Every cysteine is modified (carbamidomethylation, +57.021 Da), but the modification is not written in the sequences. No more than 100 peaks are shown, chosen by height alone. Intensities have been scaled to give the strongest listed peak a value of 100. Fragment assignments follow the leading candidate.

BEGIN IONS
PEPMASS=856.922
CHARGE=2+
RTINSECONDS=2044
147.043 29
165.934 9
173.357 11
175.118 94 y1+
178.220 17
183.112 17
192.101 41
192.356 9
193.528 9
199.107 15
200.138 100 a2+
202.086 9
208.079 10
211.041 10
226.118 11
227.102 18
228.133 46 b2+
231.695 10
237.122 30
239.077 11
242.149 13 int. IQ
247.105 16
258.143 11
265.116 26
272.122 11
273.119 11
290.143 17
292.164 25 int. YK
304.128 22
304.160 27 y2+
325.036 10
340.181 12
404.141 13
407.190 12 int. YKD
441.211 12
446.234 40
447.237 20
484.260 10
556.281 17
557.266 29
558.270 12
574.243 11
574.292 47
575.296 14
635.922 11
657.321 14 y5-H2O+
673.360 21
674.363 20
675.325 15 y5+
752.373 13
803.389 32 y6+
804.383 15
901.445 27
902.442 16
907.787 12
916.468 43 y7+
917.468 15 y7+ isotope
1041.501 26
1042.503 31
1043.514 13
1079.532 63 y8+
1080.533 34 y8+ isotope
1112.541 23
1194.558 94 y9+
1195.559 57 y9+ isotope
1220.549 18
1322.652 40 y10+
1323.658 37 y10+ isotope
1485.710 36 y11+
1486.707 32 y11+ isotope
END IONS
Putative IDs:
* NIYKDYIQEIEER | 99%
Molecular formula: C76H117N19O26
Monoisotopic mass: 1711.8417 Da
Cleavages seen: 9 of 12
Protein match: Aconitase (Fjoh_1951, A5FII7)
Residues: 2-14
Protein's organism: Flavobacterium johnsoniae

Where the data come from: Source species: Flavobacterium johnsoniae UW101. Recorded for this sample: strain: UW101; material: soluble fraction; extract: SDS-PAGE gel bands, trypsin digest. Digestion protease: trypsin. The peptides were measured on Orbitrap Fusion Lumos.